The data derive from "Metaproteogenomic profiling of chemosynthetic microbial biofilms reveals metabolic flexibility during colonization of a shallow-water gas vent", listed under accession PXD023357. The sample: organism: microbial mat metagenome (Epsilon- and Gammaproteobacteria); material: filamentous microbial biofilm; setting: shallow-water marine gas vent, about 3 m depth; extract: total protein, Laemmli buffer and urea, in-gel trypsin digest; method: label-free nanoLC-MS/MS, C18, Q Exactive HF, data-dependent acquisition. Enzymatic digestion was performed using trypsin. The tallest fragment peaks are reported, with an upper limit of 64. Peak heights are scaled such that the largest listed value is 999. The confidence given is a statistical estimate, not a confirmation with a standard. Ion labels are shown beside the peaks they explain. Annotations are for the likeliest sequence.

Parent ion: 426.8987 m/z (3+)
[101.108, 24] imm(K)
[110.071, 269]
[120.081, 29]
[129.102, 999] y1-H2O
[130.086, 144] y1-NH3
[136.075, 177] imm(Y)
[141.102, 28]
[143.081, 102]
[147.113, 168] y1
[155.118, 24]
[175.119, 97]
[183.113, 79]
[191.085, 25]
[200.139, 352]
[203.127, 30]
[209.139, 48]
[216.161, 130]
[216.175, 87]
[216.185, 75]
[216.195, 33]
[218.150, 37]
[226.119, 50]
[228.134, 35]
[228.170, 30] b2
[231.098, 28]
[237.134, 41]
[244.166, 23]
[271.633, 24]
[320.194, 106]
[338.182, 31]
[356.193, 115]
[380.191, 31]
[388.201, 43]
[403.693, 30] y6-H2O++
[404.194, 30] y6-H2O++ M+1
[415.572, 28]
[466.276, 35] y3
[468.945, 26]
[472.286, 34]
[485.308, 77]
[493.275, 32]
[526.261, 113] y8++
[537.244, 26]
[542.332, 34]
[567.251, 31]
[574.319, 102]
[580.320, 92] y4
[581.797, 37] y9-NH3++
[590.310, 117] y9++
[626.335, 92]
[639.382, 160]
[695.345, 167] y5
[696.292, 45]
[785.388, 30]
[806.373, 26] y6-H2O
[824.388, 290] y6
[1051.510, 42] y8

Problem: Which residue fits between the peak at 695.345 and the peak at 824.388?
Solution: Peak-to-peak difference 129.043; matches glutamate (E), residue mass 129.043.

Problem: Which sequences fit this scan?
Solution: VKNIEDNYRK [99%]

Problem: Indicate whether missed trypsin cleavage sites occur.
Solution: 2, on the C-terminal side of K2 and R9.

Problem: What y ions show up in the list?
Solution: y1, y3, y4, y5, y6, y8 and y9.

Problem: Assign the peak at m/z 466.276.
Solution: The annotation at m/z 466.276 is y3, which stands for the last 3 residues (YRK), charge 1+.

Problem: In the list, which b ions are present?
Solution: b2.